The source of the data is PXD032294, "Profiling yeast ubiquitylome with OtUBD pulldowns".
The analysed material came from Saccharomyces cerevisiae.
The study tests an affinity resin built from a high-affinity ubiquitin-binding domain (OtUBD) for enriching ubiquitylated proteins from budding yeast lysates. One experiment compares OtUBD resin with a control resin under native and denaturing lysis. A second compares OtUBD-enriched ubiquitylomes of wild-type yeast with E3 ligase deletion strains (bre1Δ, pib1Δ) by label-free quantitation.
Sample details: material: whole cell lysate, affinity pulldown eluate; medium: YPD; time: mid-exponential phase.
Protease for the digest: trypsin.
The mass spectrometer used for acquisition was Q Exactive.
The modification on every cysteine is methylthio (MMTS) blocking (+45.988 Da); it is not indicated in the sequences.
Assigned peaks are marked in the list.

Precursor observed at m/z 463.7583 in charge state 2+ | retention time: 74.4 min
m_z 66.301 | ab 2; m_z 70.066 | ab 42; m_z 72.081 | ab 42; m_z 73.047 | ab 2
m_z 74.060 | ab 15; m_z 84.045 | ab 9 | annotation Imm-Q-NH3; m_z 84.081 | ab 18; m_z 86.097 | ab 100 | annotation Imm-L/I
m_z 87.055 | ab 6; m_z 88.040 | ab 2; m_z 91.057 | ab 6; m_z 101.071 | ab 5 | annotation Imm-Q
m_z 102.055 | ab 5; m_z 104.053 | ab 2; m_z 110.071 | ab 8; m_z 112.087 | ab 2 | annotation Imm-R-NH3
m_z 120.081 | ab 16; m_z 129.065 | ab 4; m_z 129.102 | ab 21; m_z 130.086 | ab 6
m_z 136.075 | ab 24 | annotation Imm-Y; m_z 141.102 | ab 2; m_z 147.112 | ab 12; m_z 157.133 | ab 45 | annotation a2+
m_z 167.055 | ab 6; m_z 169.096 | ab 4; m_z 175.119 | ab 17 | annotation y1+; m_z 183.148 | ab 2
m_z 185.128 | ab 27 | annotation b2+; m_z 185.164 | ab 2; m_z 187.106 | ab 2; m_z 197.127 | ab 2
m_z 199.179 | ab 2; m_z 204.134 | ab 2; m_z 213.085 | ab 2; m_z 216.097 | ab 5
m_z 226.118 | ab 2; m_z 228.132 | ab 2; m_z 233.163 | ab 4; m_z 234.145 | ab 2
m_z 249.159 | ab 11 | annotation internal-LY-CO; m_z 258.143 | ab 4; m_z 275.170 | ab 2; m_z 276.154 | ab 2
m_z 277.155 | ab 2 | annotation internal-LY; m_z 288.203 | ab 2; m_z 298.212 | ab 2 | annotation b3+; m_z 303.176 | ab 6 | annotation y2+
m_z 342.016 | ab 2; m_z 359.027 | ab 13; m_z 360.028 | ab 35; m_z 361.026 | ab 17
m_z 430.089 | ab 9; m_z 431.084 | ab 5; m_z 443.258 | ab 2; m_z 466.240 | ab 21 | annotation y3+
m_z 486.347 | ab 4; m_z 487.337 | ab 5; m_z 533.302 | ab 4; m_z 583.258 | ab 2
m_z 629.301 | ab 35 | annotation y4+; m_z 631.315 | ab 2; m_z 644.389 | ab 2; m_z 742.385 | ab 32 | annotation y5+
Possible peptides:
1. ALLYYQR [confident]
Mods: none
Mass error: -0.1 ppm
Intensity explained: 48%
Bonds covered: 5 of 6
Stretches of unproven order: A1-L2